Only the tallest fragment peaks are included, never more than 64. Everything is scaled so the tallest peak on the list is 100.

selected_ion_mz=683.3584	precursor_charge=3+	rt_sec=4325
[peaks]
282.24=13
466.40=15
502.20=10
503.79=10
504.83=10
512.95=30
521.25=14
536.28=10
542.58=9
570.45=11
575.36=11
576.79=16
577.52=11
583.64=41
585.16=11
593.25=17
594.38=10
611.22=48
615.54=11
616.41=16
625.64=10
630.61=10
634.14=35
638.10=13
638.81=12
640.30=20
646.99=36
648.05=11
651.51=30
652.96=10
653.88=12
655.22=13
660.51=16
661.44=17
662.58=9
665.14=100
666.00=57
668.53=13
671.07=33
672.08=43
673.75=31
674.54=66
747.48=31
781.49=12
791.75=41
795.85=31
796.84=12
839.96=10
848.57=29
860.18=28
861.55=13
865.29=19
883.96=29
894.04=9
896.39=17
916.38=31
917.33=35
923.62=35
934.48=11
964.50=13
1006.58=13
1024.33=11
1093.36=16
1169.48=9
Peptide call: HAVVNLINYQDDAELATR[Label:13C(6)]
Conf.: confident, 99%
Next best: none
Chemical formula: C82[13C]6H140N26O30
Monoisotopic mass: 2047.0430 Da
Cleavages seen: 9 of 17
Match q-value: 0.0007
Source protein: Catenin beta-1 (Ctnnb1, Q02248)
Location: 134-151
Taxon: Mus musculus
Residues the ladder does not order: H1-N5, Y9-Q10, D12-E14
Labelled peaks: y2 at 282.24; b9-H2O^2 or y9-H2O^2 at 503.79; b9^2 or y9^2 at 512.95; b5 at 521.25; b10^2 at 576.79; b11^2 or b6 at 634.14; y11^2 at 651.51; b7 at 747.48; y7 at 781.49; b14^2 at 791.75; b15^2 at 848.57; b8 at 861.55; b16^2 at 883.96; y8 at 896.39; b17^2 at 934.48; y9 or b9 at 1024.33

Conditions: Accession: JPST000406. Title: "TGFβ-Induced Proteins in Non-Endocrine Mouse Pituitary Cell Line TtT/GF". The sample was prepared from Mus musculus. Recorded for this sample: strain: TtT/GF; material: cultured cells; silac mix: vehicle (light) and SB431542 TGFβ receptor I inhibitor (heavy); fraction: fraction 5. Protein digestion was performed with trypsin. Instrument used: LTQ Orbitrap. Fragments were measured at unit resolution, so match them within 0.5 m/z.